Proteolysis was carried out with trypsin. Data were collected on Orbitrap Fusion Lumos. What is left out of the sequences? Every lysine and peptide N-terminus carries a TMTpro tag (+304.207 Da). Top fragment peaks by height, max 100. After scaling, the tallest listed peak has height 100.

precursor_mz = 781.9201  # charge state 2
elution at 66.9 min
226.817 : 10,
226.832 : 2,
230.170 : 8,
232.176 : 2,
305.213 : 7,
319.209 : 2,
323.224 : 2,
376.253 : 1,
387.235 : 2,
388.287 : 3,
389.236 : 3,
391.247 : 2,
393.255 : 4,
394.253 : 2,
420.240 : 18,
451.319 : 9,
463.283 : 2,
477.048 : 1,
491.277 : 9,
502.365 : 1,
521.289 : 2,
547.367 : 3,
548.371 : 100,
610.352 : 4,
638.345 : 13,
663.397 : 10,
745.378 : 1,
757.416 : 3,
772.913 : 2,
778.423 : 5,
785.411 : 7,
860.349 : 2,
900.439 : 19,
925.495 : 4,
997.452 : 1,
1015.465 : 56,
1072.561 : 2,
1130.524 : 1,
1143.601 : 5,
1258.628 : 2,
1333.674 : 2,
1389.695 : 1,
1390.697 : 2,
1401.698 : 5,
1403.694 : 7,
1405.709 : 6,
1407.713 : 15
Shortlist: {"DAFFDDPK": "near certain, 99%"}
Chemical formula: C60[13C]14H109N11[15N]4O21
Monoisotopic mass: 1561.8274 Da
Mass error: -1.1 ppm
Bonds covered: 7 of 7
Ion assignments: 548.371 y2, 1015.465 b6, 900.439 b5, 420.240 b1, 638.345 b3, 663.397 y3, 491.277 b2, 451.319 y1, 785.411 b4, 305.213 whole tag, 778.423 y4, 1143.601 y7, 925.495 y5, 610.352 a3, 757.416 a4, 1072.561 y6, 772.913 prec-H2O++, 463.283 a2, 997.452 b6-H2O